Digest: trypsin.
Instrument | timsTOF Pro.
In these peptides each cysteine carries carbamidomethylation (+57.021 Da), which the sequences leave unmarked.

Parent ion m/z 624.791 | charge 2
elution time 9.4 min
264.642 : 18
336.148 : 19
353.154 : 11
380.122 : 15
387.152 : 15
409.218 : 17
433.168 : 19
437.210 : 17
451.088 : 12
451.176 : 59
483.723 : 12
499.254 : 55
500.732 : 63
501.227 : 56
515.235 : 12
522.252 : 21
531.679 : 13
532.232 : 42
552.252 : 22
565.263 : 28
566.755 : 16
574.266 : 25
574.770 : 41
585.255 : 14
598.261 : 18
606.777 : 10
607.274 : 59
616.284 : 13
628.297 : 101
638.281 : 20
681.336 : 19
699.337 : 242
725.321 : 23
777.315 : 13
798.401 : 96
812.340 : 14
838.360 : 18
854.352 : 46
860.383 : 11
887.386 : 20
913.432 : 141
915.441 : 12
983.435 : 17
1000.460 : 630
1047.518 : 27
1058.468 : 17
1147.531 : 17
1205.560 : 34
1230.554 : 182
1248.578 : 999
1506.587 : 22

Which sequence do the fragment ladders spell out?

Taking the precursor at m/z 624.791 with its charge of 2+, we get a neutral mass of 1247.567 Da.

y series (read from the C-terminus; start 19.018, water plus a proton):
y 499.254: +480.236 = an unresolved gap
y 628.297: +129.043 = E
y 699.337: +71.040 = A
y 798.401: +99.064 = V
y 913.432: +115.031 = D
y 1000.460: +87.028 = S
y 1147.531: +147.071 = F
From the last y ion to the intact peptide (MH+): 101.04 = T

b series read N-terminus first; origin at a proton (1.007):
b 336.148: +335.141 = an unresolved gap
b 451.176: +115.028 = D
b 887.386: +436.210 = an unresolved gap
Last b ion to MH+ minus water: 343.18 = an unresolved gap

Given the precursor mass, the b ion at 887.386 and the y ion at 499.254 break bonds that are 137.06 apart: H

These singly charged ions give only part of the sequence: TFSDVAEH(343.18 Da).

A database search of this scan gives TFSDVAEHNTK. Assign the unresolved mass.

343.18 Da is NTK, whose residues add up to 343.186.
The peptide's calculated mass is 1247.578 Da.

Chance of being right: 99%
Fragment ions: {"499.254": "y4", "628.297": "y5", "699.337": "y6", "798.401": "y7", "913.432": "y8", "1000.460": "y9", "500.732": "y9(2+)", "1147.531": "y10", "574.266": "y10(2+)", "336.148": "b3", "451.176": "b4", "887.386": "b8", "681.336": "y6-H2O", "983.435": "y9-NH3", "565.263": "y10-H2O(2+)", "433.168": "b4-H2O", "532.232": "b5-H2O", "616.284": "parent-NH3(2+)", "1248.578": "parent", "353.154": "internal-HNT", "437.210": "internal-VAEH"}